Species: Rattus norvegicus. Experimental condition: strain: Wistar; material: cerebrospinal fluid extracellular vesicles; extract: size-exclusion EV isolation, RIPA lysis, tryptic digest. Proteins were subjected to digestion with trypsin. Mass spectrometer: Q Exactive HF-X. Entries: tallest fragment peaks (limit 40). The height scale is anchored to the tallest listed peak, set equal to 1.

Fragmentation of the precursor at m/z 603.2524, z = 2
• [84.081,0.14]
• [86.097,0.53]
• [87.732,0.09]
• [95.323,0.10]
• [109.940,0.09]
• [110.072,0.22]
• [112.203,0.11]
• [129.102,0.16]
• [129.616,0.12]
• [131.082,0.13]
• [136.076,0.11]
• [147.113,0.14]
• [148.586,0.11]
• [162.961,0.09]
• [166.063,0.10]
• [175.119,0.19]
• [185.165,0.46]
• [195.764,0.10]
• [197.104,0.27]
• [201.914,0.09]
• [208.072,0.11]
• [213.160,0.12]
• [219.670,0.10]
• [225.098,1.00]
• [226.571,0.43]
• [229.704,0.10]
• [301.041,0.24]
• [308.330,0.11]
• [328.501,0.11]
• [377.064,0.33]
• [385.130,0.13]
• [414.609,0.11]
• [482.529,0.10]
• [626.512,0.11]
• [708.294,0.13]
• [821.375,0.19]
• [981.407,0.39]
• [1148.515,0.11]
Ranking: {"SHC[Carbamidomethyl]IC[Carbamidomethyl]MNQR": 0.95}
Monoisotopic mass: 1204.4900 Da
Mass error: +0.2 ppm
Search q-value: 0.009
Observed mass: 1204.490 Da
What each peak is:
175.12 → y1+
708.29 → y5+
821.38 → y6+
981.41 → y7+
225.10 → b2+
385.13 → b3+
197.10 → a2+
86.10 → L/I immonium
110.07 → H immonium